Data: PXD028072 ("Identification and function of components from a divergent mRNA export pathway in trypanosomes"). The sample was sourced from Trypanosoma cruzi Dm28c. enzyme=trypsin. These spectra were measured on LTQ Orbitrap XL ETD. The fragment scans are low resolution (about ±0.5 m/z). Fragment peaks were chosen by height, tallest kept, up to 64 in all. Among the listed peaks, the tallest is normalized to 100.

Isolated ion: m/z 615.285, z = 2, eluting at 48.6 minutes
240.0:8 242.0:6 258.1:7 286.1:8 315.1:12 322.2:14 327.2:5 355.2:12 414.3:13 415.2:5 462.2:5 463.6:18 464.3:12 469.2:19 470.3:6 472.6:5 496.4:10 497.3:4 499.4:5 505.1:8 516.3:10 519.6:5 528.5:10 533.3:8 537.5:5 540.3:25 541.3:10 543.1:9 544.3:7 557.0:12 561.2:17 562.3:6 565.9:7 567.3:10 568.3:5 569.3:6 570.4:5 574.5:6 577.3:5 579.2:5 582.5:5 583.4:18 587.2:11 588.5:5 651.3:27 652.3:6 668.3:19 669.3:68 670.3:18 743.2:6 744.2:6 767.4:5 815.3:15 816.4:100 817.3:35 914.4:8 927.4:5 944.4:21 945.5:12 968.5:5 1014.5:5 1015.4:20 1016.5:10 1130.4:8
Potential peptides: {"VGEQFT(+27.99)AM(+15.99)FR": 0.90}
Modified residues: formylation on T6 and oxidation on M8
Matched intensity: 55%
Residues the ladder does not order: G2-E3, F9-R10
Marked peaks: 258.1 (a3) | 286.1 (b3) | 322.2 (y2) | 414.3 (b4) | 469.2 (y3) | 470.3 (y3 iso1) | 533.3 (a5) | 540.3 (y4) | 541.3 (y4 iso1) | 561.2 (b5) | 562.3 (b5 iso1) | 565.9 (y9²⁺) | 651.3 (y5-H2O) | 669.3 (y5) | 670.3 (y5 iso1) | 816.4 (y6) | 817.3 (y6 iso1) | 927.4 (y7-NH3) | 944.4 (y7) | 945.5 (y7 iso1) | 1130.4 (y9)